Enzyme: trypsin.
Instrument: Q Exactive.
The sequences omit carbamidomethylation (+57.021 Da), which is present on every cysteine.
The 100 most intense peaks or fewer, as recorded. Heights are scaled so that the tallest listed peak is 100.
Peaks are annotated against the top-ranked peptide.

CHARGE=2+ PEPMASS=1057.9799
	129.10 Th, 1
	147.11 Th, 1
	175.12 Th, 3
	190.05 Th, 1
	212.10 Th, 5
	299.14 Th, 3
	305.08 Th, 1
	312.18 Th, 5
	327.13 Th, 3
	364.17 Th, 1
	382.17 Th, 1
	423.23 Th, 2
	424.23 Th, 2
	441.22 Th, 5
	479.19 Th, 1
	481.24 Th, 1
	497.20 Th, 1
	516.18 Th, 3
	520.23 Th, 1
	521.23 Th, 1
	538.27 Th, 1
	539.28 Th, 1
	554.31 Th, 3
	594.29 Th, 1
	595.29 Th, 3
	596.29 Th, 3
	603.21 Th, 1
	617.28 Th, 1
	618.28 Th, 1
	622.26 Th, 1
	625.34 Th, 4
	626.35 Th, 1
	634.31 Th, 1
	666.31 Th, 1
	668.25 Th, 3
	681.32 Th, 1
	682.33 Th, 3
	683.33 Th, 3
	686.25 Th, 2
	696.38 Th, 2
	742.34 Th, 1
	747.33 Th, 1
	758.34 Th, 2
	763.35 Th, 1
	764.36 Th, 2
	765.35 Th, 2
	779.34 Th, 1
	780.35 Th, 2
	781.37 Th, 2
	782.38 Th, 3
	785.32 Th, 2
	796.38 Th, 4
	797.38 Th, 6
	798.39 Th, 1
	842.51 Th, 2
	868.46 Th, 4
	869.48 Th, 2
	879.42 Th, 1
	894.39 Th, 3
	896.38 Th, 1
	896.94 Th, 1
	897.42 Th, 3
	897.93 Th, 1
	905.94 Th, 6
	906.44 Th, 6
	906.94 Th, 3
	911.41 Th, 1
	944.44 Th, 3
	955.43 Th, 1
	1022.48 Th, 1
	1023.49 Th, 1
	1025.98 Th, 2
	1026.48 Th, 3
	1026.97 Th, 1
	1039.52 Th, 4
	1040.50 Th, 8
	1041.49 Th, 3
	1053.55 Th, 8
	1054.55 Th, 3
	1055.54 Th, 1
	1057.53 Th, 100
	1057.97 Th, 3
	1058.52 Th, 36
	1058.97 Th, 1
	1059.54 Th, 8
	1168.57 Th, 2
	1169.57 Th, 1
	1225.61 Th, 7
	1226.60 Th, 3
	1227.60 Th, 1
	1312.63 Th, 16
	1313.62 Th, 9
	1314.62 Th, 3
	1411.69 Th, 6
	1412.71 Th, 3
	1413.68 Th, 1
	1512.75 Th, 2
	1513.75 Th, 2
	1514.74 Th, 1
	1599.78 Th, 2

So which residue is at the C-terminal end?
That is arginine (R).

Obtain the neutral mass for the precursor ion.
Taking the proton mass 1.00728 off the m/z and then multiplying by 2 gives 2113.945 Da.

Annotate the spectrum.
175.12: y1, 312.18: y2, 441.22: y3, 554.31: y4, 625.34: y5, 696.38: y6, 868.46: y8, 1053.55: y10, 1168.57: y11, 1225.61: y12, 1312.63: y13, 1411.69: y14, 1512.75: y15, 1599.78: y16, 905.94: y18++, 190.05: b1, 305.08: b2, 516.18: b4, 603.21: b5, 896.94: y18-H2O++, 897.42: y18-NH3++, 686.25: b6-H2O, 785.32: b7-H2O, 1025.98: p-CH4SO++, 212.10: internal-PN, 299.14: internal-PNS, 327.13: internal-DPN, 626.35: y5 isotope, 897.93: y18-NH3++ isotope, 906.44: y18++ isotope, 906.94: y18++ 2nd isotope, 1026.48: p-CH4SO++ isotope, 1054.55: y10 isotope, 1055.54: y10 2nd isotope, 1169.57: y11 isotope, 1313.62: y13 isotope, 1314.62: y13 2nd isotope, 1513.75: y15 isotope

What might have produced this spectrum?
[Acetyl]-M[Oxidation]DPNSTVSGDGQATAAIEHR, high